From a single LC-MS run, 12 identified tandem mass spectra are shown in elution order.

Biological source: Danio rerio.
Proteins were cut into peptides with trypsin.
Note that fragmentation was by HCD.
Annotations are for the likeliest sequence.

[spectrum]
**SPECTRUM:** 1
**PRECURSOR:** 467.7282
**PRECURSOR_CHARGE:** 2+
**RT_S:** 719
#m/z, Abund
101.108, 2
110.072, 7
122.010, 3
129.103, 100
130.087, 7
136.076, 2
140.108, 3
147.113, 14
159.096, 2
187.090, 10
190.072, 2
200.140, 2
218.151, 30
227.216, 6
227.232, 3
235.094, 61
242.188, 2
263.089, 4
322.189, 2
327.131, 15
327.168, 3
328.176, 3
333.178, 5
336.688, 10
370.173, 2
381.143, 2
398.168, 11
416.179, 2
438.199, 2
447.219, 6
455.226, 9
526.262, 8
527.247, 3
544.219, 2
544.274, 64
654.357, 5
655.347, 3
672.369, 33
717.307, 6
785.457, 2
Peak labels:
* 147.113 = y1 +K
* 218.151 = y2 +A
* 333.178 = y3 +D
* 447.219 = y4 +N
* 544.274 = y5 +P
* 672.369 = y6 +K
* 336.688 = y6 2+
* 785.457 = y7 +I
* 263.089 = b2 +C[+45.9877]I
* 717.307 = b6
* 129.103 = y1-H2O
* 130.087 = y1-NH3
* 200.140 = y2-H2O
* 526.262 = y5-H2O
* 527.247 = y5-NH3
* 654.357 = y6-H2O
* 655.347 = y6-NH3
* 328.176 = y6-NH3 2+
* 122.010 = a1
* 235.094 = a2
* 242.188 = internal IK
* 327.131 = internal PND
* 398.168 = internal PNDA
* 455.226 = internal KPND
* 101.108 = imm(K)
Match: C[+45.9877]IKPNDAK
Assignment confidence: 90%
Alternative assignments: nothing close

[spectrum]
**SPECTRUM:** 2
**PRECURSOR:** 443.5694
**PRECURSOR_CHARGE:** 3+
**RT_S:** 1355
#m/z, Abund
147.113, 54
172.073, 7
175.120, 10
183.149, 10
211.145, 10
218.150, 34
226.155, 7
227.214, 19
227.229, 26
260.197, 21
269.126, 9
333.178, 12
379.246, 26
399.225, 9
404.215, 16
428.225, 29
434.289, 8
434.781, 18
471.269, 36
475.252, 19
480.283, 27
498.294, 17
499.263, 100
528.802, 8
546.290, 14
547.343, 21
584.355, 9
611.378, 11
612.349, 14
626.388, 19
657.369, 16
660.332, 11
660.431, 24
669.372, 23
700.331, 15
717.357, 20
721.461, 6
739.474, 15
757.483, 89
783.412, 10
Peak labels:
* 147.113 = y1 +K
* 218.150 = y2 +A
* 333.178 = y3 +D
* 404.215 = y4 +A
* 475.252 = y5 +A
* 546.290 = y6 +A
* 660.332 = y7 +N
* 717.357 = y8 +G
* 428.225 = b4
* 499.263 = b5 +A
* 612.349 = b6 +L
* 669.372 = b7 +G
* 783.412 = b8 +N
* 700.331 = y8-NH3
* 471.269 = a5
* 584.355 = a6
* 172.073 = internal GN
Match: RAEAALGNAAADAK
Assignment confidence: 99%
Alternative assignments: nothing close

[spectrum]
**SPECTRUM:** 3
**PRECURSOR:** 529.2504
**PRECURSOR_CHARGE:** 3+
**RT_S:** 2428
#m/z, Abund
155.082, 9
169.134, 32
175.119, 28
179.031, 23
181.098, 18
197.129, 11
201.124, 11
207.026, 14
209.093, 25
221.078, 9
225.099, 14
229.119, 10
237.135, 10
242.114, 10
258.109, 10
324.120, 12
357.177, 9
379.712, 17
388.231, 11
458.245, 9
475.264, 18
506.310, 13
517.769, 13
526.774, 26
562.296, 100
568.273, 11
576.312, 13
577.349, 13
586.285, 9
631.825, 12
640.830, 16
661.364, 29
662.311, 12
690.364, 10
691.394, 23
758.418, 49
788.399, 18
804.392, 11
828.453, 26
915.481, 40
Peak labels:
* 175.119 = y1 +R
* 506.310 = y4 +AFI
* 577.349 = y5 +A
* 691.394 = y6 +N
* 828.453 = y7 +H
* 915.481 = y8 +S
* 458.245 = y8 2+
* 526.774 = y9 2+ +H
* 576.312 = y10 2+ +V
* 640.830 = y11 2+ +E
* 690.364 = y12 2+ +V
* 207.026 = b2 +GC[+45.9877]
* 517.769 = y9-H2O 2+
* 631.825 = y11-H2O 2+
* 179.031 = a2
Match: GC[+45.9877]VEVHSHNAAFIR
Assignment confidence: 90%
Alternative assignments: nothing close
Probable co-eluting peptide: QEVQTPGSPVSSGGVR/3 at m/z 528.94, with b2 258.109, b3 357.177, y4 388.231, y5 475.264, y6 562.296, b5 586.285, y7 661.364, y8 758.418

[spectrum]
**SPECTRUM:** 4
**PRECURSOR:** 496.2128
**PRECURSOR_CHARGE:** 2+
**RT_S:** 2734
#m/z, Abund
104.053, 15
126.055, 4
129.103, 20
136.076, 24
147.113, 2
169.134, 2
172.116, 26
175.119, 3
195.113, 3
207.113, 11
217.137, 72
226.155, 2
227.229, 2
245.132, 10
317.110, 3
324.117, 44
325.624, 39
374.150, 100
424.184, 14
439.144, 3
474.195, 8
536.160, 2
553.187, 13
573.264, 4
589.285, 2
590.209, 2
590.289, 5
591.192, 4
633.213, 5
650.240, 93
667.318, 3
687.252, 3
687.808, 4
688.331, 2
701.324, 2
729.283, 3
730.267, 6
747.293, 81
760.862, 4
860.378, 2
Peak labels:
* 175.119 = y1 +R
* 324.117 = y2 +C[+45.9877]
* 439.144 = y3 +D
* 553.187 = y4 +N
* 650.240 = y5 +P
* 325.624 = y5 2+
* 747.293 = y6 +P
* 374.150 = y6 2+
* 860.378 = y7 +L
* 245.132 = b2 +ML
* 536.160 = y4-NH3
* 633.213 = y5-NH3
* 317.110 = y5-NH3 2+
* 729.283 = y6-H2O
* 730.267 = y6-NH3
* 217.137 = a2
* 195.113 = internal PP
* 424.184 = internal PPND
* 104.053 = imm(M)
Match: MLPPNDC[+45.9877]R
Assignment confidence: 90%
Alternative assignments: nothing close

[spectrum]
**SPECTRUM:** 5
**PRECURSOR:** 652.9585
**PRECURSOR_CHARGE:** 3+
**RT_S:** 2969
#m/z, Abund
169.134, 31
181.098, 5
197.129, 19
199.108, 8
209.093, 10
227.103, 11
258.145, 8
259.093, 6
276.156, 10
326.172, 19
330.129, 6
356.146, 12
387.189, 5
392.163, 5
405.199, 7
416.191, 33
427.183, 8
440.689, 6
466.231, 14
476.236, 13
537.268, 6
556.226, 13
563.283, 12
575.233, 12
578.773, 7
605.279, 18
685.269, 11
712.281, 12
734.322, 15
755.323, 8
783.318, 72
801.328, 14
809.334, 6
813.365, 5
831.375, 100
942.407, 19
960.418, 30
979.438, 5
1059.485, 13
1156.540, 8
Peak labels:
* 276.156 = y2 +EK
* 405.199 = y3 +E
* 476.236 = y4 +A
* 605.279 = y5 +E
* 734.322 = y6 +E
* 831.375 = y7 +P
* 416.191 = y7 2+
* 960.418 = y8 +E
* 1059.485 = y9 +V
* 1156.540 = y10 +P
* 578.773 = y10 2+
* 227.103 = b2 +EP
* 801.328 = b7
* 258.145 = y2-H2O
* 387.189 = y3-H2O
* 813.365 = y7-H2O
* 942.407 = y8-H2O
* 209.093 = b2-H2O
* 466.231 = b4-H2O
* 563.283 = b5-H2O
* 712.281 = b6-H2O
* 783.318 = b7-H2O
* 392.163 = b7-H2O 2+
* 440.689 = b8-H2O 2+
* 979.438 = b9-H2O
* 199.108 = a2
* 169.134 = internal PV-CO
* 197.129 = internal PV
* 259.093 = internal EE
* 326.172 = internal PVE
* 330.129 = internal EEA
* 356.146 = internal EPE
* 427.183 = internal PEEA
* 556.226 = internal PEEAE
* 685.269 = internal PEEAEE
Match: EPKEPC[+45.9877]APVEPEEAEEK
Assignment confidence: 90%
Alternative assignments: nothing close

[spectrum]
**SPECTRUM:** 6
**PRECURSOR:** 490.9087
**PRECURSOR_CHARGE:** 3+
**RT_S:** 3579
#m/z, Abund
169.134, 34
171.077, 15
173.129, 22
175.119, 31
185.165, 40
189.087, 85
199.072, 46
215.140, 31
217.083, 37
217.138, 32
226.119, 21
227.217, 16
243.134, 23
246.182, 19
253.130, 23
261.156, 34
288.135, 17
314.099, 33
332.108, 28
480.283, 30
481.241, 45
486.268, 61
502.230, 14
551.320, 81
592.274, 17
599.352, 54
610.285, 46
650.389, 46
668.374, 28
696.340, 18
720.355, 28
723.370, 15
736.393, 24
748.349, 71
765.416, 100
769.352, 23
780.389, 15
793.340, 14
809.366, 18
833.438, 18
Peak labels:
* 261.156 = y2 +NK
* 481.241 = y4 +GY
* 610.285 = y5 +E
* 723.370 = y6 +L
* 486.268 = b4
* 599.352 = b5 +L
* 748.349 = b6 +C[+45.9877]
* 592.274 = y5-H2O
* 720.355 = a6
Match: LRSELC[+45.9877]LEGYNK
Assignment confidence: 90%
Alternative assignments: nothing close
Probable co-eluting peptide: DTDVASFVK/2 at m/z 491.25, with b2 217.083, y2 246.182, b3 332.108, y4 480.283, y5 551.320, y6 650.389, y7 765.416

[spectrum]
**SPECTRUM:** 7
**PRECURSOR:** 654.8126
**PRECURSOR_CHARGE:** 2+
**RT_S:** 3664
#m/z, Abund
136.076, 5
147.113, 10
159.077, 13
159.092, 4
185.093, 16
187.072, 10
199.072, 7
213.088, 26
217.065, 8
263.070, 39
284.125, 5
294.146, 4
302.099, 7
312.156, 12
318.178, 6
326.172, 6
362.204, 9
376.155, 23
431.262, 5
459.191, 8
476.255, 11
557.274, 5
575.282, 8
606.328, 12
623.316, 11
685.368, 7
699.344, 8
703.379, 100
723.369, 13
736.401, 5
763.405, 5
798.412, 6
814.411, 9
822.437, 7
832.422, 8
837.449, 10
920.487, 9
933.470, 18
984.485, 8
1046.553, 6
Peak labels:
* 147.113 = y1 +K
* 362.204 = y3 +SQ
* 606.328 = y5 +PF
* 703.379 = y6 +P
* 832.422 = y7 +E
* 933.470 = y8 +T
* 1046.553 = y9 +L
* 263.070 = b2 +M[Oxidation]D
* 376.155 = b3 +L
* 685.368 = y6-H2O
* 814.411 = y7-H2O
* 199.072 = b2-CH4SO
* 312.156 = b3-CH4SO
* 459.191 = b4-H2O
* 557.274 = internal PPFSQ
Match: M[Oxidation]DLTEPPFSQK
Assignment confidence: 99%
Alternative assignments: nothing close

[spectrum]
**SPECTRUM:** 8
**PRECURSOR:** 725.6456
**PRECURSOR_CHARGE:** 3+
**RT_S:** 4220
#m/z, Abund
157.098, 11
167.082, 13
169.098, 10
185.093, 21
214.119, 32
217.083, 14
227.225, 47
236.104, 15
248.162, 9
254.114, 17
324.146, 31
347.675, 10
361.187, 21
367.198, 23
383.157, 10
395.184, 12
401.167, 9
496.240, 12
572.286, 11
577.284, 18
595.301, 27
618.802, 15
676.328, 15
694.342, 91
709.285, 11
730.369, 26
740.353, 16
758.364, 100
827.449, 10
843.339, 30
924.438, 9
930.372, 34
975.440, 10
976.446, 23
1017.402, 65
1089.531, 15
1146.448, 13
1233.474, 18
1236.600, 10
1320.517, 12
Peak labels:
* 367.198 = y3 +GYK
* 496.240 = y4 +E
* 694.342 = y6 +PT
* 347.675 = y6 2+
* 843.339 = y7 +C[+45.9877]
* 930.372 = y8 +S
* 1017.402 = y9 +S
* 1146.448 = y10 +E
* 1233.474 = y11 +S
* 1320.517 = y12 +S
* 709.285 = y13 2+ +P
* 324.146 = b2 +WH
* 395.184 = b3 +A
* 595.301 = b5 +SL
* 758.364 = b6 +Y
* 676.328 = y6-H2O
* 577.284 = b5-H2O
* 740.353 = b6-H2O
* 924.438 = b8-H2O
* 730.369 = a6
* 157.098 = internal PS-CO
* 167.082 = internal PS-H2O
* 185.093 = internal PS
* 217.083 = internal SE
* 401.167 = internal PSSE
Match: WHASLYPSSESSC[+45.9877]PTEGYK
Assignment confidence: 90%
Alternative assignments: nothing close

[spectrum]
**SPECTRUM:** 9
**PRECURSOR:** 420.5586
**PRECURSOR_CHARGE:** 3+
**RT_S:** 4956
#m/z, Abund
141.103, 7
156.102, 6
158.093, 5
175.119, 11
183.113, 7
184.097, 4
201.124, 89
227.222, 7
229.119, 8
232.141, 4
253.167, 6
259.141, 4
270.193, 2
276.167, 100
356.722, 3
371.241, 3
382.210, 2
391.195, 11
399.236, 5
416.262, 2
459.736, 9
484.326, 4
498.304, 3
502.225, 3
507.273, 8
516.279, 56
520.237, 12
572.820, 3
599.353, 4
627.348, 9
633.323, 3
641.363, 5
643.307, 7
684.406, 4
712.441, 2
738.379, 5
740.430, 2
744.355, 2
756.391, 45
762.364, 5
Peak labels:
* 175.119 = y1 +R
* 276.167 = y2 +T
* 391.195 = y3 +D
* 520.237 = y4 +E
* 633.323 = y5 +L
* 762.364 = y6 +E
* 459.736 = y7 2+ +R
* 516.279 = y8 2+ +L
* 572.820 = y9 2+ +L
* 229.119 = b2 +DL
* 498.304 = b4 +LR
* 627.348 = b5 +E
* 740.430 = b6 +L
* 158.093 = y1-NH3
* 259.141 = y2-NH3
* 502.225 = y4-H2O
* 744.355 = y6-H2O
* 507.273 = y8-H2O 2+
* 201.124 = a2
* 599.353 = a5
* 712.441 = a6
* 270.193 = internal LR
* 399.236 = internal LRE
Match: DLLRELEDTR
Assignment confidence: 99%
Alternative assignments: nothing close

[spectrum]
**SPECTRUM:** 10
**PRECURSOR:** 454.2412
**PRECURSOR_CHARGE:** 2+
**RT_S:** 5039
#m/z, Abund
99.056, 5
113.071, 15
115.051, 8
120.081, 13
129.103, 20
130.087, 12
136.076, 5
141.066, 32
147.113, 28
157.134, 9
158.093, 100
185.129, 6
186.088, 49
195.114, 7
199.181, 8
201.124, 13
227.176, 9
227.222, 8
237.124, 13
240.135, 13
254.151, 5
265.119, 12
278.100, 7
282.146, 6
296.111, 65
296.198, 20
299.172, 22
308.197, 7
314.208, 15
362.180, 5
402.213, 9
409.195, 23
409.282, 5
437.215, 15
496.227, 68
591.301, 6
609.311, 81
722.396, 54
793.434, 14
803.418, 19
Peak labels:
* 147.113 = y1 +K
* 296.111 = y2 +C[+45.9877]
* 409.195 = y3 +L
* 496.227 = y4 +S
* 609.311 = y5 +L
* 722.396 = y6 +L
* 793.434 = y7 +A
* 186.088 = b2 +NA
* 299.172 = b3 +L
* 129.103 = y1-H2O
* 130.087 = y1-NH3
* 278.100 = y2-H2O
* 591.301 = y5-H2O
* 282.146 = b3-NH3
* 158.093 = a2
* 157.134 = internal AL-CO
* 185.129 = internal AL
* 199.181 = internal LL-CO
* 201.124 = internal LS
* 227.176 = internal LL
* 296.198 = internal LLS-H2O
* 314.208 = internal LLS
Match: NALLSLC[+45.9877]K
Assignment confidence: 90%
Alternative assignments: nothing close

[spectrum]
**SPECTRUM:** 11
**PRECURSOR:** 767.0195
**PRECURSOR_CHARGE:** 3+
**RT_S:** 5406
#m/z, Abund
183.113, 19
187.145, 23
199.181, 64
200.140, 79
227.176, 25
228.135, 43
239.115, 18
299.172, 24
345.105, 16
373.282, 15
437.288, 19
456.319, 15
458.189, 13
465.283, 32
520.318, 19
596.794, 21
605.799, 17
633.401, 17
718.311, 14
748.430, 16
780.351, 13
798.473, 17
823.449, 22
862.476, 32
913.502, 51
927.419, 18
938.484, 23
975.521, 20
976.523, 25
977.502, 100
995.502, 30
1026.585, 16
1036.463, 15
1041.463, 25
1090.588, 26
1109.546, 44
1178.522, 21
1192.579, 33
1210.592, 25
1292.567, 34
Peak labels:
* 780.351 = y6
* 927.419 = y7 +F
* 1041.463 = y8 +N
* 1178.522 = y9 +H
* 1292.567 = y10 +N
* 1036.463 = y17 2+
* 228.135 = b2 +NL
* 299.172 = b3 +A
* 200.140 = a2
Match: NLAMEATYINHNFSQQC[+45.9877]LR
Assignment confidence: 90%
Alternative assignments: nothing close

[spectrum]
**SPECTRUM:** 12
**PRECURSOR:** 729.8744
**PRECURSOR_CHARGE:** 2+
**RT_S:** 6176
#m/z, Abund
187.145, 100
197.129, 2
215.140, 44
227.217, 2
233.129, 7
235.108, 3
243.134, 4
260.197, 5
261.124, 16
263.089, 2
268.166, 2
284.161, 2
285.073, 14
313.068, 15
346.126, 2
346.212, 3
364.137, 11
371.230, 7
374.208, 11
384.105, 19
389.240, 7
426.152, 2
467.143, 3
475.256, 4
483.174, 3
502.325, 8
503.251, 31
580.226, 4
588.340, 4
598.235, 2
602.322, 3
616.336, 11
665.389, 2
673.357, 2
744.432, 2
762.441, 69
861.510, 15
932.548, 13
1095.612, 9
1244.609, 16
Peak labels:
* 260.197 = y2 +IK
* 389.240 = y3 +E
* 502.325 = y4 +I
* 665.389 = y5 +Y
* 762.441 = y6 +P
* 861.510 = y7 +V
* 932.548 = y8 +A
* 1095.612 = y9 +Y
* 1244.609 = y10 +C[+45.9877]
* 215.140 = b2 +TL
* 364.137 = b3 +C[+45.9877]
* 598.235 = b5 +YA
* 371.230 = y3-H2O
* 744.432 = y6-H2O
* 197.129 = b2-H2O
* 346.126 = b3-H2O
* 580.226 = b5-H2O
* 187.145 = a2
* 233.129 = internal PY-CO
* 235.108 = internal YA
* 243.134 = internal IE
* 261.124 = internal PY
* 263.089 = internal LC[+45.9877]
* 268.166 = internal AVP
* 285.073 = internal C[+45.9877]Y-CO
* 313.068 = internal C[+45.9877]Y
* 374.208 = internal PYI
* 384.105 = internal C[+45.9877]YA
* 426.152 = internal LC[+45.9877]Y
* 483.174 = internal C[+45.9877]YAV
* 503.251 = internal PYIE
* 616.336 = internal PYIEI
Match: TLC[+45.9877]YAVPYIEIK
Assignment confidence: 90%
Alternative assignments: nothing close